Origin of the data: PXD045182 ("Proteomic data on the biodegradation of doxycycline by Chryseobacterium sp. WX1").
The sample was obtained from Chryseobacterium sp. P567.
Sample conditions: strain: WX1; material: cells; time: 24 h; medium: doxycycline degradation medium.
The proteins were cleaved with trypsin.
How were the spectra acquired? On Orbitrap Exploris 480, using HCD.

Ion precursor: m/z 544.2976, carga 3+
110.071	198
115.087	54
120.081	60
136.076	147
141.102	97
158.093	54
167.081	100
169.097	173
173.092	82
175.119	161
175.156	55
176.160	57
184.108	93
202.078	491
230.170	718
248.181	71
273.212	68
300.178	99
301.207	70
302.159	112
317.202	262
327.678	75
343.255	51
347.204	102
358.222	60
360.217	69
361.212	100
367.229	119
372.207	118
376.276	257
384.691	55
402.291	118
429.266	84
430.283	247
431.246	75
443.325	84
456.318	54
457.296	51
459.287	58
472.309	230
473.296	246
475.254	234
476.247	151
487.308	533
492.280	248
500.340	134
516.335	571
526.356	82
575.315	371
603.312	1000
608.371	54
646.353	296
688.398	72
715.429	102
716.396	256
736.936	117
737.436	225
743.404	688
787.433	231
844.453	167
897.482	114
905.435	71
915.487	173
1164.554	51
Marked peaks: y1 175.119, y3 347.204, y4 476.247, y5 575.315, y6 646.353, y7 743.404, y7++ 372.207, y8 844.453, y9 915.487, b1 361.212, b2 475.254, b3 603.312, b4 716.396, b5 787.433, y1-NH3 158.093, y9-H2O 897.482, a4 688.398, cleaved tag 230.170
Suggested sequence: [TMT6plex]-MNQIATPAVETAR
How sure: 0.99
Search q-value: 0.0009; Neutral mass: 1629.871 Da